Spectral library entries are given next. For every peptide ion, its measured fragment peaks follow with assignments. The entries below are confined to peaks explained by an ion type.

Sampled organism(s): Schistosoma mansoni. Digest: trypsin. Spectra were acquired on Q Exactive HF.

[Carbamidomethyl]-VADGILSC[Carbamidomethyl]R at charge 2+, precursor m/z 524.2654
MZ=86.097|INT=54 = immonium L/I
MZ=129.102|INT=100 = a1
MZ=175.119|INT=19 = y1
MZ=183.112|INT=3 = int. LS-H2O
MZ=200.139|INT=29 = a2
MZ=201.123|INT=3 = int. LS
MZ=228.134|INT=8 = b2
MZ=318.122|INT=3 = y2-NH3
MZ=343.161|INT=4 = b3
MZ=402.191|INT=3 = y7-NH3^2+
MZ=405.155|INT=4 = y3-NH3
MZ=422.181|INT=7 = y3
MZ=535.265|INT=22 = y4
MZ=705.368|INT=58 = y6
MZ=820.396|INT=89 = y7
MZ=891.434|INT=52 = y8
P(correct): 90%